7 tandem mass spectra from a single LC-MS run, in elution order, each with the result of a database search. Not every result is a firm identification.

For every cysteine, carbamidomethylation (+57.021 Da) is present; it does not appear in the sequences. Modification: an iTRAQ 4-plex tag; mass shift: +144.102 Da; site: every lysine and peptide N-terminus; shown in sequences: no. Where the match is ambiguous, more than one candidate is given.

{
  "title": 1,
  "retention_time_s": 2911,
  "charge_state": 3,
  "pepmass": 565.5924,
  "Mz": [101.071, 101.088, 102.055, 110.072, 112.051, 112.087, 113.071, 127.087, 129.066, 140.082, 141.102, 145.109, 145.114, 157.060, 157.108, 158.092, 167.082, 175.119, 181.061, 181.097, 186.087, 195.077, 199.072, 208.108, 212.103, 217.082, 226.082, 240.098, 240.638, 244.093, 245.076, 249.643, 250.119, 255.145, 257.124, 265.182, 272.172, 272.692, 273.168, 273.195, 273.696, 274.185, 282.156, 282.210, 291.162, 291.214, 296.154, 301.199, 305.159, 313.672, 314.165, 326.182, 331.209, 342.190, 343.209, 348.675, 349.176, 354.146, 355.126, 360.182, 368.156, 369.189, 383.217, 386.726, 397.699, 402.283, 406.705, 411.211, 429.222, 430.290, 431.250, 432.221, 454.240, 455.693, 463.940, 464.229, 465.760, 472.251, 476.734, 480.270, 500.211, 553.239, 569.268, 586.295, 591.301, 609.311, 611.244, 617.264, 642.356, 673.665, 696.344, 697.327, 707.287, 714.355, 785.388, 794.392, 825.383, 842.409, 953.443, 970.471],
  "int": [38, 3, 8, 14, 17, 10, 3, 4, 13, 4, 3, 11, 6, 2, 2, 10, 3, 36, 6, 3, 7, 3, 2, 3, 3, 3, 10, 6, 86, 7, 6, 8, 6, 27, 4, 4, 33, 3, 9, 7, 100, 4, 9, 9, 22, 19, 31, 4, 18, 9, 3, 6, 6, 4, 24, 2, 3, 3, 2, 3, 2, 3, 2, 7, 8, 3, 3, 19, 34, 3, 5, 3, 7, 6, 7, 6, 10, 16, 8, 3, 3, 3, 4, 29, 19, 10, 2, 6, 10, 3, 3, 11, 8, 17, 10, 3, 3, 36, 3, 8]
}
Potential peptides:
#1 AGSS[+79.9663]PTQGAQNEAPR, medium
#2 AGS[+79.9663]SPTQGAQNEAPR, very low
The site of the modification is ambiguous.
Peak annotations for the leading candidate:
101.071: Q immonium
842.409: y8
175.119: y1
429.222: b4-H3PO4
272.172: y2
586.295: y5
255.145: y2-NH3
343.209: y3
714.355: y6
472.251: y4
145.109: whole tag
697.327: y6-NH3
112.087: R-NH3 immonium
158.092: y1-NH3
785.388: y7
273.168: b2
707.287: b6-H2O
970.471: y9
476.734: y9-H2O++
102.055: E immonium
454.240: y4-H2O
326.182: y3-NH3
569.268: y5-NH3
342.190: b3-H2O
257.124: internal QGA
953.443: y9-NH3
825.383: y8-NH3
696.344: y6-H2O
348.675: y6-H2O++
157.108: y1-H2O

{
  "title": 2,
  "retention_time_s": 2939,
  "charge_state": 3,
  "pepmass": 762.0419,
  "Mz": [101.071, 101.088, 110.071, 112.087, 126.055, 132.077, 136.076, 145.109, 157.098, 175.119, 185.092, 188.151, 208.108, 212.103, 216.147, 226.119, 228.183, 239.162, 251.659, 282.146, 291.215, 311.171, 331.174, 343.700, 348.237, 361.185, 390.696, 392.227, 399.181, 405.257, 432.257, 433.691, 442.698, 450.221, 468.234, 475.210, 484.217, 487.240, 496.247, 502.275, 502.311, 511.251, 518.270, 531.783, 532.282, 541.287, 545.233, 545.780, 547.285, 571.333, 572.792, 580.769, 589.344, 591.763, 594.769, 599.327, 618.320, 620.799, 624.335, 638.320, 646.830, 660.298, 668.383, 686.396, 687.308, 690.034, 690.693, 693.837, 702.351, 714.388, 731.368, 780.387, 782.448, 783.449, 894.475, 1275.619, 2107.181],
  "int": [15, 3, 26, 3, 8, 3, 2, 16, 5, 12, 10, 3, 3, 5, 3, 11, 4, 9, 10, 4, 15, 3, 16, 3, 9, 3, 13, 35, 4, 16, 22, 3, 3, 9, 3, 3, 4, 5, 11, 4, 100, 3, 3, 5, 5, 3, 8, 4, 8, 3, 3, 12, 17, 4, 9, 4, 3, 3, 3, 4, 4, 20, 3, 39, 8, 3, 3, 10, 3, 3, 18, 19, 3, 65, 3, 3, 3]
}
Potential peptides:
#1 ADHRSS[+79.9663]PNVANQPPSPGGK, fairly high
#2 ADHRS[+79.9663]SPNVANQPPSPGGK, very low
The site of the modification is ambiguous.
Peak annotations for the leading candidate:
502.311: y4
783.449: y7
686.396: y6
392.227: y7++
110.071: H immonium
780.387: b6-H3PO4
589.344: y5
145.109: whole tag
331.174: b2
405.257: y3
101.071: Q immonium
291.215: y1
390.696: b6-H3PO4++
226.119: internal QP
496.247: b8-H3PO4++
185.092: internal PS
251.659: y4++
348.237: y2
594.769: b9++
450.221: b3-H2O
545.233: b8++
687.308: b11++
157.098: internal PS-CO
212.103: internal PN
282.146: internal PPS
638.320: b11-H3PO4++
545.780: b9-H3PO4++
468.234: b3
894.475: y8-NH3
571.333: y5-H2O
668.383: y6-H2O
702.351: b12-H3PO4++
112.087: R-NH3 immonium
311.171: internal PNV
624.335: b4
216.147: b1
343.700: y6++
188.151: a1

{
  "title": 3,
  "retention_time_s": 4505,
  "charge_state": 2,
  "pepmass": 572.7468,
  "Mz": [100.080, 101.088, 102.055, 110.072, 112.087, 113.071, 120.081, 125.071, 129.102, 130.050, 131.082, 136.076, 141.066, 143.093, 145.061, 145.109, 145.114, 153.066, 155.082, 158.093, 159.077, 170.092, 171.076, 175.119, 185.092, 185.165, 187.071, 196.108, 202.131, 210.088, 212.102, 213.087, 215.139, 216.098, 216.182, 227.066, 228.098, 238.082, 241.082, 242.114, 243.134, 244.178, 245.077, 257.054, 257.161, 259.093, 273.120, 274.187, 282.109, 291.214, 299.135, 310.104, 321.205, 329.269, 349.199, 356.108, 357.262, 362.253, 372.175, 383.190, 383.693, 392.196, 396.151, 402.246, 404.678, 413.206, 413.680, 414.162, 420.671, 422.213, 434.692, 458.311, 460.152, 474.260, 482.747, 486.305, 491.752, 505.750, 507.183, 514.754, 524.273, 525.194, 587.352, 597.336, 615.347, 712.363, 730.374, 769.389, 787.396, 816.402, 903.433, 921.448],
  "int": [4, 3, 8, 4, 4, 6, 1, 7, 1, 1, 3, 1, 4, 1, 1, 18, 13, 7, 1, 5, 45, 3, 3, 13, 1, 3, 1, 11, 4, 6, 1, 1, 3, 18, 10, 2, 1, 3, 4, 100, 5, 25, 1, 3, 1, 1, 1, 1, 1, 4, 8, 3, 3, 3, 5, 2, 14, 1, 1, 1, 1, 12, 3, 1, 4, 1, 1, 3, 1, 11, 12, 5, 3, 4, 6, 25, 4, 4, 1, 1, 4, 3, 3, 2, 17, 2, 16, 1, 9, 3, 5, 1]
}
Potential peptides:
#1 VIEEDGTS[+79.9663]A, high
Peak annotations:
159.077: y2-H3PO4
486.305: b3
244.178: b1
145.109: whole tag
615.347: b4
730.374: b5
357.262: b2
216.182: a1
787.396: b6
102.055: E immonium
458.311: a3
257.054: y2
587.352: a4
329.269: a2
712.363: b5-H2O
597.336: b4-H2O
372.175: internal IEE
769.389: b6-H2O

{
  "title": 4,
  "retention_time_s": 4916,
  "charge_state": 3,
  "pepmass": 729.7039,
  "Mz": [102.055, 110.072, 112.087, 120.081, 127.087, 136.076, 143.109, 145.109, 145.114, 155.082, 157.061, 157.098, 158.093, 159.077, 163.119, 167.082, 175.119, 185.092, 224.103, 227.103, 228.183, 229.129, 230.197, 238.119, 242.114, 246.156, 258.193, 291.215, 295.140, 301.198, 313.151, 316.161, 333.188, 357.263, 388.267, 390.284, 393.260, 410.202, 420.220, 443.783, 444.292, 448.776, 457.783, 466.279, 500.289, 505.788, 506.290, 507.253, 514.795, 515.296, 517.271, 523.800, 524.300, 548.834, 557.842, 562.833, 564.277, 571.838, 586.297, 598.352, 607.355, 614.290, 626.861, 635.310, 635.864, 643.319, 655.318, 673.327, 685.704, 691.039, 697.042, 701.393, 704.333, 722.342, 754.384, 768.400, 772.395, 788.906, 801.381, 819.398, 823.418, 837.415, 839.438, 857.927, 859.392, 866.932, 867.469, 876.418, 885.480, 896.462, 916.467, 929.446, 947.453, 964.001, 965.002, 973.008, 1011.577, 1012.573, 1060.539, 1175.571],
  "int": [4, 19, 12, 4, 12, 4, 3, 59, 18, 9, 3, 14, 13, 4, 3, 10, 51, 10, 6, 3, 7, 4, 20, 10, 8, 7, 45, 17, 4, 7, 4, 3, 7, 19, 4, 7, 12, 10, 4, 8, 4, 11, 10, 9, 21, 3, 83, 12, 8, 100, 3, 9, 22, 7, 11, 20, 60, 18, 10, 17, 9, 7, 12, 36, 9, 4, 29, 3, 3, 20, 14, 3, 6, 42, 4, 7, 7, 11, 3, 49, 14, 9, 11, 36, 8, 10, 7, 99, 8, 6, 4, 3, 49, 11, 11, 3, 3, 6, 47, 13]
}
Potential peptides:
#1 LVSS[+79.9663]KEDLAGPSAGSSSAR, high
Peak annotations:
515.296: b7-H3PO4++
876.418: y10
564.277: y6
145.109: whole tag
175.119: y1
819.398: y9
947.453: y11
1060.539: y12
258.193: b1
722.342: y8
635.310: y7
230.197: a1
357.263: b2
571.838: b8-H3PO4++
697.042: parent-H3PO4+++
157.098: internal PS-CO
823.418: y16-H3PO4++
158.093: y1-NH3
1175.571: y13
507.253: y5
393.260: b5-H3PO4++
112.087: R-NH3 immonium
127.087: internal GP-CO
788.906: y15++
866.932: y17-H3PO4++
457.783: b6-H3PO4++
167.082: internal PS-H2O
410.202: y9++
185.092: internal PS
155.082: internal GP
635.864: b10-H3PO4++
607.355: b9-H3PO4++
242.114: internal GPS
859.392: y10-NH3
246.156: y2
333.188: y3
224.103: internal GPS-H2O
704.333: y8-H2O
102.055: E immonium
229.129: y2-NH3
420.220: y4
916.467: y18-H3PO4++
159.077: internal SA
313.151: internal AGPS
444.292: b3
517.271: internal KED
801.381: y9-H2O
316.161: y3-NH3
929.446: y11-H2O

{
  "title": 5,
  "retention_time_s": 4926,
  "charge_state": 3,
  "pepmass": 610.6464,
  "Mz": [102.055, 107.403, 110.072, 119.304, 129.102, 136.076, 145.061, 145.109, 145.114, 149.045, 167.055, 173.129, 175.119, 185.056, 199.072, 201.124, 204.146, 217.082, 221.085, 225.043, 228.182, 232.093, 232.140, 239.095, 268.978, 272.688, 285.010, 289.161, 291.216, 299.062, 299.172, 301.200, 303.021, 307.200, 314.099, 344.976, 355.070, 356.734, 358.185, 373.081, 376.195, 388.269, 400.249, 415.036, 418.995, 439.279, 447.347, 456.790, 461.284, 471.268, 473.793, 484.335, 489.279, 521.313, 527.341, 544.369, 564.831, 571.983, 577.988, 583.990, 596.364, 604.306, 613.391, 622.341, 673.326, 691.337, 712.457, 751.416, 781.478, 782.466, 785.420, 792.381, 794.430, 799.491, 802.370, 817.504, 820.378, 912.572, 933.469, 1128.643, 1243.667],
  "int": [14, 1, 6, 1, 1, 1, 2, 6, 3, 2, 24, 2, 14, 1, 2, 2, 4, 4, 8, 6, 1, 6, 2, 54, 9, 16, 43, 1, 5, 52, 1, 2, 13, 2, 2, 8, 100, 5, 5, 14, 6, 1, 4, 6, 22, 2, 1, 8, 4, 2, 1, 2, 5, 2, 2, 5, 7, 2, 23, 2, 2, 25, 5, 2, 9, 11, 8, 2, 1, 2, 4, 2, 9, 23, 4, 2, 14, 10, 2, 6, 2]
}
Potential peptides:
#1 SGSLDSELSVS[+79.9663]PKR, high
Peak annotations:
604.306: b5
799.491: y6-H3PO4
577.988: parent-H3PO4+++
272.688: y3++
102.055: E immonium
175.119: y1
820.378: b7
691.337: b6
912.572: y7-H3PO4
673.326: b6-H2O
712.457: y5-H3PO4
456.790: y7-H3PO4++
564.831: y9-H3PO4++
1128.643: y9-H3PO4
376.195: b3
145.109: whole tag
358.185: b3-H2O
489.279: b4
613.391: y4-H3PO4
544.369: y3
356.734: y5-H3PO4++
400.249: y6-H3PO4++
204.146: a1
461.284: a4
802.370: b7-H2O
307.200: y4-H3PO4++
471.268: b4-H2O
232.140: b1
792.381: a7
933.469: b8
527.341: y3-NH3
521.313: y8-H3PO4++
622.341: y10-H3PO4++
1243.667: y10-H3PO4
289.161: b2

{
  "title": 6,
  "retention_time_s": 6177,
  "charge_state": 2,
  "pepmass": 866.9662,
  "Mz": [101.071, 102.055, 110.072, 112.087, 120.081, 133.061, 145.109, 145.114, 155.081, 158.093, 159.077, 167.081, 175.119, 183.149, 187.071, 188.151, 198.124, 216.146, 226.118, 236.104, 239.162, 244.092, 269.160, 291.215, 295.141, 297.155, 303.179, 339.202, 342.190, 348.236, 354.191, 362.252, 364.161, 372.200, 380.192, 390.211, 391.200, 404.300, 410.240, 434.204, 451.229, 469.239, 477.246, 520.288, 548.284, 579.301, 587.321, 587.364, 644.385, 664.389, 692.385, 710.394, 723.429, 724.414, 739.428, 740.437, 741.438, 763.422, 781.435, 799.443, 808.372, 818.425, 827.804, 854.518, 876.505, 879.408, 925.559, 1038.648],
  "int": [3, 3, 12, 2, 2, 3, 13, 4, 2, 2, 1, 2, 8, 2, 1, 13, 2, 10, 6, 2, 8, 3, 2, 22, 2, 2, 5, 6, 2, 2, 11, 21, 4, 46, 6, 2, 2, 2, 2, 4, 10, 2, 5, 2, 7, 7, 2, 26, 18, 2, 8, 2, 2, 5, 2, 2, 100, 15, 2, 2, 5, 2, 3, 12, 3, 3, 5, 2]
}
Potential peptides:
#1 ASS[+79.9663]PQLALPGPQAK, high
Peak annotations:
741.438: y6
372.200: b3-H3PO4
587.364: y4
291.215: y1
362.252: y2
644.385: y5
145.109: whole tag
188.151: a1
854.518: y7
216.146: b1
451.229: internal PGPQA
380.192: internal PGPQ
339.202: internal PQL
226.118: internal PQ
925.559: y8
724.414: y6-NH3
303.179: b2
808.372: b6
879.408: b7
101.071: Q immonium
781.435: b7-H3PO4
155.081: internal PG
1038.648: y9
198.124: internal PQ-CO
297.155: internal PQA
710.394: b6-H3PO4
410.240: internal PQLA

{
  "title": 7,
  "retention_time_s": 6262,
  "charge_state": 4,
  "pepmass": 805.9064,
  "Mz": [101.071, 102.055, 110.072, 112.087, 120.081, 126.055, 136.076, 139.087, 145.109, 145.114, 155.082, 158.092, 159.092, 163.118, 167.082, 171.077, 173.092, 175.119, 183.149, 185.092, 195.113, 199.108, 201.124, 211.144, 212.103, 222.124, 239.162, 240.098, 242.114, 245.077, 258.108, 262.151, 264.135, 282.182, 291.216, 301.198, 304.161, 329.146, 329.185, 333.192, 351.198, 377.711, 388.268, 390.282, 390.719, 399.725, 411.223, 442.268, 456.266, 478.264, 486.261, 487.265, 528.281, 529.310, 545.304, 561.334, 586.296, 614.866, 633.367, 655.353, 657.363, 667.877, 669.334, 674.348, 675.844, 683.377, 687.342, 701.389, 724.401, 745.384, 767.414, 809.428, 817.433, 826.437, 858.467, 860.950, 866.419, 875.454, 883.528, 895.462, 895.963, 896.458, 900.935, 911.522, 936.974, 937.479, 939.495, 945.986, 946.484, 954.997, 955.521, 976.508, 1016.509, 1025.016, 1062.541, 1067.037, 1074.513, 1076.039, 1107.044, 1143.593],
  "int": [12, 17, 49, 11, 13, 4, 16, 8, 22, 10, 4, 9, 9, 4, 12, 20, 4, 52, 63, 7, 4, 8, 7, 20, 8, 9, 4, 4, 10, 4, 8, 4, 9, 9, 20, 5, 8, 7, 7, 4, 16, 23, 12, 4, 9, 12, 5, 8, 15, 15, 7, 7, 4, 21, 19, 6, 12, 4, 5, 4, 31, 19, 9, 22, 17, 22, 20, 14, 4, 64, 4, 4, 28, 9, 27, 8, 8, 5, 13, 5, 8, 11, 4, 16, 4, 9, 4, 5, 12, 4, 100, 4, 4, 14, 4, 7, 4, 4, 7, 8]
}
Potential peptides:
#1 RMAPTPIPTRS[+79.9663]PSDSSTASTPIAEQIER, fairly high
Peak annotations:
955.521: y8
745.384: y6
183.149: internal PI-CO
175.119: y1
817.433: b14-H3PO4++
858.467: y7
145.109: whole tag
674.348: y5
683.377: b5-H2O
211.144: internal PI
667.877: b11-H3PO4++
545.304: y4
102.055: E immonium
351.198: b5++
911.522: b7
456.266: b7++
478.264: y8++
701.389: b5
883.528: a7
399.725: b6++
167.082: internal PS-H2O
101.071: Q immonium
112.087: R-NH3 immonium
158.092: y1-NH3
390.719: b6-H2O++
282.182: internal PIA
258.108: internal EQ
304.161: y2
199.108: internal PT
860.950: b15-H3PO4++
1143.593: y10
866.419: b14++
329.146: internal AEQ
185.092: internal PS
486.261: b3-NH3
411.223: internal PIAE
633.367: b10++
173.092: internal TA
155.082: internal TA-H2O
528.281: y4-NH3
240.098: internal EQ-H2O
900.935: b15-H2O++
954.997: b17-H3PO4++

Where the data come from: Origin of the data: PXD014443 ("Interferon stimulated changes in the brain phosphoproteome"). Biological source: Mus musculus. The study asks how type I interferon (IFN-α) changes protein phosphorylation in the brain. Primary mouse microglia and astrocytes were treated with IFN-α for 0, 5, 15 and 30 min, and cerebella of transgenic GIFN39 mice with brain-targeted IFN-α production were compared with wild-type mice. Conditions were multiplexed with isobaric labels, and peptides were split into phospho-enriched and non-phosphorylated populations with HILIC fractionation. The sample: material: primary astrocytes; extract: singly phosphorylated peptides; fraction: 2. The protease used was trypsin. MS used: Q Exactive.